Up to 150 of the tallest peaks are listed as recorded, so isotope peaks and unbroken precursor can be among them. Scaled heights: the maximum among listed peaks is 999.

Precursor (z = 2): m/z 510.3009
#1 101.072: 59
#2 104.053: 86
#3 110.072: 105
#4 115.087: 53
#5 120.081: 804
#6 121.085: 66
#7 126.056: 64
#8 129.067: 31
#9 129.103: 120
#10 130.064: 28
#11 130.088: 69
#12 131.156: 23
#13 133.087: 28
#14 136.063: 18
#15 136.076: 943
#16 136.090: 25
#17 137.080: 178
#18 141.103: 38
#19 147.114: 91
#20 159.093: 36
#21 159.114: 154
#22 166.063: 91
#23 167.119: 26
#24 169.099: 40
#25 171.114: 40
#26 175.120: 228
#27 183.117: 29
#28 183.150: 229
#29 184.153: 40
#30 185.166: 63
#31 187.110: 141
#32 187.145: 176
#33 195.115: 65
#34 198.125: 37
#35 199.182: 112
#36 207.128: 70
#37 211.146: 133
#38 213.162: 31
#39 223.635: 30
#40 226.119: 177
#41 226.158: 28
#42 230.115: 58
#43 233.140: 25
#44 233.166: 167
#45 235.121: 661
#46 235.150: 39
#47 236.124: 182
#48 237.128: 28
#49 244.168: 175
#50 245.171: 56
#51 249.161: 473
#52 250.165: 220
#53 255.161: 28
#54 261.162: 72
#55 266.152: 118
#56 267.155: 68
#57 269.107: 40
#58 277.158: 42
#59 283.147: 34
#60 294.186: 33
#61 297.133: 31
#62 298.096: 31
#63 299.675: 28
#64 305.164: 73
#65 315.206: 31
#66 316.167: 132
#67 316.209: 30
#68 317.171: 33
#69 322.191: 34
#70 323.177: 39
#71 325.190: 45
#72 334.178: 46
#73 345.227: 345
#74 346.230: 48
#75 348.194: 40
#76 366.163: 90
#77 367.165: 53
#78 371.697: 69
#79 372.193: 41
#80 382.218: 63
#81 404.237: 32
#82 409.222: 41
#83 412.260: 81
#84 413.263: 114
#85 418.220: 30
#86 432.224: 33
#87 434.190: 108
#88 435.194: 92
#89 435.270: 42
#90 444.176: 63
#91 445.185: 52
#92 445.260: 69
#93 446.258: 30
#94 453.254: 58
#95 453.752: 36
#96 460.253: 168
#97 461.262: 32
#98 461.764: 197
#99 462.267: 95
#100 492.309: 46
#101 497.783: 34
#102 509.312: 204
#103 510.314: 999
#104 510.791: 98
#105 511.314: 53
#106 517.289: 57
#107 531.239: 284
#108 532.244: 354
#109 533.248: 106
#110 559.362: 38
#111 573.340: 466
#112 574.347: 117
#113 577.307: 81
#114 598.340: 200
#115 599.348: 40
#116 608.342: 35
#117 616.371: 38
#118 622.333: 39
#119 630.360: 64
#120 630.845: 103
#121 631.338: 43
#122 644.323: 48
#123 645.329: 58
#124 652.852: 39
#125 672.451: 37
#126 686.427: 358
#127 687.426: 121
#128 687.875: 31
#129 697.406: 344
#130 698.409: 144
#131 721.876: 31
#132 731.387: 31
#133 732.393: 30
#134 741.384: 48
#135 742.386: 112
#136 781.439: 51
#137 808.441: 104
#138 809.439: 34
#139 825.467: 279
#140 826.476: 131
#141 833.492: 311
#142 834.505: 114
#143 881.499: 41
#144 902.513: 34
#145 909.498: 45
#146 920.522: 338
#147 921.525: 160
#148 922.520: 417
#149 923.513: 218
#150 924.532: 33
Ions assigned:
175.120 y1
345.227 y3
460.253 y4
573.340 y5
686.427 y6
833.492 y7
920.522 y8
187.110 b2
334.178 b3
902.513 y8-H2O
169.099 b2-H2O
316.167 b3-H2O
159.114 a2
348.194 internal-SFL
120.081 immonium F
121.085 immonium F iso1
317.171 b3-H2O iso1
346.230 y3 iso1
574.347 y5 iso1
687.426 y6 iso1
921.525 y8 iso1
Proposed peptide: VSFLLDGLR (very strong, 99%)
Molecular formula: C47H78N12O13
Calculated mass: 1018.5811 Da
Error: +6.0 ppm
Cleavages seen: 7 of 8
Species: Saccharomyces cerevisiae
Observed mass: 1018.587 Da
Order taken from the database: G7-L8

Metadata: Organism: Saccharomyces cerevisiae. The sample: material: mitochondria; genotype: fmp40 deletion; method: Orbitrap Exploris 480, DDA positive mode. Digestion protease: trypsin. The fragments were produced by HCD.